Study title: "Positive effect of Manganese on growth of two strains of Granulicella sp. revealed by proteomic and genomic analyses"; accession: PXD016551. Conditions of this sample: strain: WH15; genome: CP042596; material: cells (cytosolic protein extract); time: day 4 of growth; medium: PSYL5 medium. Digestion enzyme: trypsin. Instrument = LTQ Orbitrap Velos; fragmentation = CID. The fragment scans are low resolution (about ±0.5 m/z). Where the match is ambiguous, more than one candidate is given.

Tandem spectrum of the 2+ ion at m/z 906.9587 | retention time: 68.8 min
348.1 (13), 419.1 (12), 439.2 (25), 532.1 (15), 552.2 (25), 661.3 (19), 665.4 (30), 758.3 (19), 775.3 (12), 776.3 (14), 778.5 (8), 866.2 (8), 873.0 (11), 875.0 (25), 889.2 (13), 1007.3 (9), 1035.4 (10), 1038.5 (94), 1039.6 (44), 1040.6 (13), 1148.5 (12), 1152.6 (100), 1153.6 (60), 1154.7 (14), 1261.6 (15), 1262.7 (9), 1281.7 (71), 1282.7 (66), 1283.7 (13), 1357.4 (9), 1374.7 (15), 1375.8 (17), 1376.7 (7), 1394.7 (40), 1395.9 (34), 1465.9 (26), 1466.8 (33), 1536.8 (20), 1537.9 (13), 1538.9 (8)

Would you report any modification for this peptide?
Yes, oxidation on M1.

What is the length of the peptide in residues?
Residue count: 15.

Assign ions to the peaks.
1152.6 y9
1038.5 y8
1281.7 y10
1282.7 y10 13C
1153.6 y9 13C
1039.6 y8 13C
1394.7 y11
1395.9 y11 13C
665.4 y5
1465.9 y12
439.2 y3
552.2 y4
1536.8 y13
758.3 b7-NH3
661.3 b6
532.1 b5
1261.6 b11
1374.7 b12
1537.9 y13 13C
348.1 b3
775.3 b7
419.1 b4
1148.5 b10
1035.4 b9
1262.7 b11 13C
778.5 y6

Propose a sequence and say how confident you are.
M(+15.99)EAALENPYILIYEK (prob. 99%)

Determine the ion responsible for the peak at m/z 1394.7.
At m/z 1394.7: y11, corresponding to the last 11 residues (LENPYILIYEK), charge 1+.

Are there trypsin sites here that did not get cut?
It has none.

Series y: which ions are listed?
y3, y4, y5, y6, y8, y9, y10, y11, y12 and y13.

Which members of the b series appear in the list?
b3, b4, b5, b6, b7, b9, b10, b11 and b12.